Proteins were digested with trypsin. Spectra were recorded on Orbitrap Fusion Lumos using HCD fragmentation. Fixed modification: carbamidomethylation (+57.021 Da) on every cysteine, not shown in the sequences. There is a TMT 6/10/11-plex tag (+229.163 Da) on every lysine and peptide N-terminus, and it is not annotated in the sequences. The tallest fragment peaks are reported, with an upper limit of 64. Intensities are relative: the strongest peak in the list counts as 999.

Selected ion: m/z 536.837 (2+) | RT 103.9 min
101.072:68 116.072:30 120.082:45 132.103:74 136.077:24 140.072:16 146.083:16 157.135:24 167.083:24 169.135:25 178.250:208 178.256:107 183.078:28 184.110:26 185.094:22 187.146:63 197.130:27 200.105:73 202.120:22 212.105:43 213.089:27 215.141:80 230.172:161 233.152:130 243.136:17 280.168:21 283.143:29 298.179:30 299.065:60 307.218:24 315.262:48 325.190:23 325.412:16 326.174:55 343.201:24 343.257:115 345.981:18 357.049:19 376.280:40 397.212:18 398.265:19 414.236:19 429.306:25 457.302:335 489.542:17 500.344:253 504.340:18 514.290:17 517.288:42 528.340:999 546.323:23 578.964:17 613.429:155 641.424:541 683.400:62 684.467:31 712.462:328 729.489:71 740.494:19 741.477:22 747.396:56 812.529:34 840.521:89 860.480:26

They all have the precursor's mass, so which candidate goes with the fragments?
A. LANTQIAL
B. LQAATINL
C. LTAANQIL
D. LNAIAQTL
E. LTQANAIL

Choice D, LNAIAQTL. b and y ion matches: 3 for A, 2 for B, 2 for C, 8 for D and 2 for E.

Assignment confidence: high
Matched peaks: 132.103 = y1 | 233.152 = y2 | 343.257 = b1 | 457.302 = b2 | 528.340 = b3 | 641.424 = b4 | 712.462 = b5 | 840.521 = b6 | 215.141 = y2-H2O | 343.201 = y3-H2O | 414.236 = y4-H2O | 315.262 = a1 | 429.306 = a2 | 500.344 = a3 | 613.429 = a4 | 684.467 = a5 | 812.529 = a6 | 200.105 = internal AQ | 101.072 = immonium Q | 230.172 = tag ion